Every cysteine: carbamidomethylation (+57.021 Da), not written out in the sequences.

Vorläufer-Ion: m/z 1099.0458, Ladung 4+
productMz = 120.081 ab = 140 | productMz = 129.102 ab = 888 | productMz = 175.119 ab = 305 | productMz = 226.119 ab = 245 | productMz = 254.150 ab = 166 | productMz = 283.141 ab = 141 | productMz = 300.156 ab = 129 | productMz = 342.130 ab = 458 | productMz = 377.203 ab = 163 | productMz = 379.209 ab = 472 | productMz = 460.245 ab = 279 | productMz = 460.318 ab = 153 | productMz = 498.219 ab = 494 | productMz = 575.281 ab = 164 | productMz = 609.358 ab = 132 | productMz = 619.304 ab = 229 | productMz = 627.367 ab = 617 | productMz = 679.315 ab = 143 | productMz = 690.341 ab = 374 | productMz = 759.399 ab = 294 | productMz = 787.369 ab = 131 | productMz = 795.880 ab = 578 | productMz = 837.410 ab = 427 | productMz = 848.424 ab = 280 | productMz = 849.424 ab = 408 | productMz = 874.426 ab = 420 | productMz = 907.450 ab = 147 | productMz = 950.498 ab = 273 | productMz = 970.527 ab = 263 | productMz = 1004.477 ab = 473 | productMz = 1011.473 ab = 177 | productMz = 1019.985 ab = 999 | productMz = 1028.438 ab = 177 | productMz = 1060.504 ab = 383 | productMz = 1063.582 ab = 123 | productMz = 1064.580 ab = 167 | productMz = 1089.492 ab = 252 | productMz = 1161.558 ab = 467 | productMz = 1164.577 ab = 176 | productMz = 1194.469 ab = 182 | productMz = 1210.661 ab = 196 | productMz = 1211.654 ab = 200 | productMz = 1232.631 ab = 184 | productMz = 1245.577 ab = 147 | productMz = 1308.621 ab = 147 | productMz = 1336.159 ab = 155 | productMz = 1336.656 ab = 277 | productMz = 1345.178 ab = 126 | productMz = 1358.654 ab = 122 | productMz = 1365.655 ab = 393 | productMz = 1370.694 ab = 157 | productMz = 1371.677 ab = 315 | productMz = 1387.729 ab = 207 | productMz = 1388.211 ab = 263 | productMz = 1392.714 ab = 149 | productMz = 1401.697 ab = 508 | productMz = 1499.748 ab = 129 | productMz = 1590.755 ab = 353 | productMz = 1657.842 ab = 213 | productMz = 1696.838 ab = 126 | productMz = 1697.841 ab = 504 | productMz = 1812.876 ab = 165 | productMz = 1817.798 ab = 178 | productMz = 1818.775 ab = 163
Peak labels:
- 120.08: immonium F
- 175.12: y1+
- 254.15: int(GPV)
- 283.14: int(PQG)
- 300.16: b3+
- 342.13: int(EPD)
- 460.25: y4+
- 575.28: y5+
- 759.40: y7+
- 787.37: y14-NH3++
- 795.88: y14++
- 874.43: y8+
- 907.45: b9+
- 1060.50: y9+
- 1161.56: y10+
- 1164.58: b21++
- 1232.63: b12+
- 1308.62: y11+
- 1336.16: b24-H2O++
- 1336.66: b24-NH3++
- 1345.18: b24++
- 1365.66: y12+
- 1392.71: b25-H2O++
- 1401.70: b25++
- 1590.76: y14+
- 1657.84: b30-H2O++
Rank 1: LGEVVNTHGPVEPDKDNIRQEPYTLPQGFTWDALDLGDR as its M+1 isotope
Estimated confidence: 0.90
Lower-ranked matches: none in contention
Modifications: none | Molecular formula: C194H295N53O64 | Monoisotopic mass: 4391.1458 Da | Explained intensity: 39% | Bond coverage: 15 of 38 | Organism: Homo sapiens | Stretches of unproven order: L1-E3, V4-G9, P10-E12, P13-E21, P22-T24, P26-Q27, A33-L34, L36-D38

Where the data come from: The sample material stems from Homo sapiens. Sample details: material: liver tissue; method: LC-MS/MS, Q Exactive HF. Proteolysis was carried out with trypsin. The data were collected using HCD fragmentation.